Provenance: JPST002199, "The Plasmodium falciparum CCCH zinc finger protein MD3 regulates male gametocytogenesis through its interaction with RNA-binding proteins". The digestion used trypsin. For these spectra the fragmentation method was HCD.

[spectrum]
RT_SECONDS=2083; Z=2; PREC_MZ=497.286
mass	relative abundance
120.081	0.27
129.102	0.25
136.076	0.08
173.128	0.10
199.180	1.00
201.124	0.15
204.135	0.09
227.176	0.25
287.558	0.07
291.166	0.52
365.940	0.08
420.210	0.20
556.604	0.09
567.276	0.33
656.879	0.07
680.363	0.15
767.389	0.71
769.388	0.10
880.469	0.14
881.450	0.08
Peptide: ILSLFESGK
Assignment confidence: confident
PTMs: none | Theoretical neutral mass: 992.5542 Da | Bonds covered: 7 of 8 | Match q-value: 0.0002 | Measured neutral mass: 992.557 Da
Peaks accounted for:
- 199.180: a2
- 767.389: y7
- 291.166: y3
- 567.276: y5
- 120.081: F immonium
- 129.102: y1-18
- 227.176: b2
- 420.210: y4
- 201.124: internal LS
- 680.363: y6
- 880.469: y8
- 173.128: internal LS-28
- 204.135: y2